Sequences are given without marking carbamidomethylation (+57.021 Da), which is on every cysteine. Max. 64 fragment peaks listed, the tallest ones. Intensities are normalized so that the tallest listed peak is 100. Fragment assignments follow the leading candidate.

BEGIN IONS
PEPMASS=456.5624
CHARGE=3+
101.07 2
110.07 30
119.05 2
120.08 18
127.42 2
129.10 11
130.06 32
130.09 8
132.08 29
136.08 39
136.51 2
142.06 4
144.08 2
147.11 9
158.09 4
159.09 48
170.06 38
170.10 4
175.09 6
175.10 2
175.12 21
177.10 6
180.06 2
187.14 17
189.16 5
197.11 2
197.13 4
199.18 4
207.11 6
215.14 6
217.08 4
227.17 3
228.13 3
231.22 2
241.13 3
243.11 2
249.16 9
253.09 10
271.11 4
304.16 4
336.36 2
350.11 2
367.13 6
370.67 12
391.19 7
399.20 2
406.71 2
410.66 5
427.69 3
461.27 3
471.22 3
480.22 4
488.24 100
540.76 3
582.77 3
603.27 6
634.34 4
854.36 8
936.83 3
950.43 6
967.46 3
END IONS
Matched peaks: y4 at 488.24; imm. W at 159.09; imm. H at 110.07; y1 at 175.12; TI-CO internal at 187.14; y6++ at 370.67; HD internal at 253.09; y7 at 854.36; y3 at 391.19; TI internal at 215.14; y8-NH3 at 950.43; y5 at 603.27; NHD internal at 367.13; LNHD internal at 480.22; TI-H2O internal at 197.13; IL-CO internal at 199.18; SE internal at 217.08; y1-NH3 at 158.09; y2 at 304.16; LN internal at 228.13; IL internal at 227.17; y8 at 967.46; y7++ at 427.69; y4-NH3 at 471.22
ID: WTILNHDPSER
Reliability: 0.99
PTMs: none
Intensity explained: 53%
Observed mass: 1366.665 Da
Order not fixed by the main ion series: W1-I3

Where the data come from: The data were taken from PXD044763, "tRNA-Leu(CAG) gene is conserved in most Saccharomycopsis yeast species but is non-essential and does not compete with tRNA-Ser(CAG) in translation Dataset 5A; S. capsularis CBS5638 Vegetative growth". Sample: Saccharomycopsis capsularis. Experimental condition: strain: CBS5638; material: cells; time: 3 days (vegetative growth); medium: YPD agar. The protease used was trypsin. Acquisition was done on Q Exactive. Peaks come from MaxQuant's processed lists, in which most multiply charged fragments are given as 1+.